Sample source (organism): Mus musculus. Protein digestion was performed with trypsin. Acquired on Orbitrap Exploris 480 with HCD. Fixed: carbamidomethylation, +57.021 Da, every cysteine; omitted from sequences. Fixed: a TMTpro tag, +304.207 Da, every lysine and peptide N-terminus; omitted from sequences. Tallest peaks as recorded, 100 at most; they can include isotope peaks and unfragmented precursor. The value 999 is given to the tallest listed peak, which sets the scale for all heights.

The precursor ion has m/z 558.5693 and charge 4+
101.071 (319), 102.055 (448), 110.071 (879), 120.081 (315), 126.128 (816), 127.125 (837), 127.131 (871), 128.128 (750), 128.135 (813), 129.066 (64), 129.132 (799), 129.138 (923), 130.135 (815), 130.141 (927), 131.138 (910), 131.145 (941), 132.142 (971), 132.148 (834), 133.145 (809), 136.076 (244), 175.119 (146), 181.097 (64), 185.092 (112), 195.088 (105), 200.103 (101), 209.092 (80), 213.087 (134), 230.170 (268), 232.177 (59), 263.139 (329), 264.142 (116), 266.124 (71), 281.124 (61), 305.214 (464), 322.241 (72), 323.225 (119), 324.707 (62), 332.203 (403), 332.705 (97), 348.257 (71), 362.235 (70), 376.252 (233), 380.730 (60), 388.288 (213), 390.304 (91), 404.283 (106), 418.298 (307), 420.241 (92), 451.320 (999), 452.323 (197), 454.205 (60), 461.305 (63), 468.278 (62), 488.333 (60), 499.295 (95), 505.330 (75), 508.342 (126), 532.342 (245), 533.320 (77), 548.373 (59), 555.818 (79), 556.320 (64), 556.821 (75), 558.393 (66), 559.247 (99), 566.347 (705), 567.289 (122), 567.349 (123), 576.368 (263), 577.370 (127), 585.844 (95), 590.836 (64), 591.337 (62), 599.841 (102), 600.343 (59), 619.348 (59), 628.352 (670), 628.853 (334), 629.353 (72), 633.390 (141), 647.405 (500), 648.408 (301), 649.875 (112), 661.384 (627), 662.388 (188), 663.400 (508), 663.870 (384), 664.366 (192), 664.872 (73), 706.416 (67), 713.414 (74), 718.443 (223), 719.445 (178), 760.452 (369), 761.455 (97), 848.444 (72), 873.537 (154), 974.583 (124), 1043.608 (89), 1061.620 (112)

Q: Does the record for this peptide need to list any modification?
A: No modifications to list.

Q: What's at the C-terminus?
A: Lysine (K)

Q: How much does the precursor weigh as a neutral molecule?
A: 2230.248 Da, where the mass equals 4 times (m/z − 1.00728).

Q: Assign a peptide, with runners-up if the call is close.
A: LNEVITSHGAIEPDK (very strong)

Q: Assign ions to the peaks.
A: y1+ 451.32 | y2+ 566.35 | y3+ 663.40 | y3++ 332.20 | b1+ 418.30 | b2+ 532.34 | b3+ 661.38 | b4+ 760.45 | b5+ 873.54 | b6+ 974.58 | b7+ 1061.62 | b8++ 599.84 | b9++ 628.35 | b10++ 663.87 | b7-H2O+ 1043.61 | b8-H2O++ 590.84 | b9-H2O++ 619.35 | a1+ 390.30 | a3+ 633.39 | int. GA-CO 101.07 | int. GA 129.07 | int. PD-CO 185.09 | int. HG 195.09 | int. PD 213.09 | int. HGA 266.12 | E immonium 102.06 | H immonium 110.07 | cleaved tag 305.21 | reporter 126.13 | reporter 127.13 | reporter 127.13 | reporter 128.13 | reporter 128.14 | reporter 129.13 | reporter 129.14 | reporter 130.14 | reporter 130.14 | reporter 131.14 | reporter 131.15 | reporter 132.14 | reporter 132.15 | reporter 133.15 | y3++ M+1 332.71 | y1+ M+1 452.32 | y2+ M+1 567.35 | b8-H2O++ M+1 591.34 | b8++ M+1 600.34 | b9++ M+1 628.85 | b9++ M+2 629.35 | b3+ M+1 662.39 | b10++ M+1 664.37 | b10++ M+2 664.87 | b4+ M+1 761.46

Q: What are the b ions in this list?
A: b1, b2, b3, b4, b5, b6, b7, b8, b9 and b10.

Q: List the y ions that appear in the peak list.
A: y1, y2 and y3.

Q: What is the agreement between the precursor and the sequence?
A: The theoretical m/z is 558.5686, which gives an error of +1.2 ppm.

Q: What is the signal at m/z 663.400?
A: That peak, m/z 663.400, is y3+: the last 3 residues (PDK), charge 1+.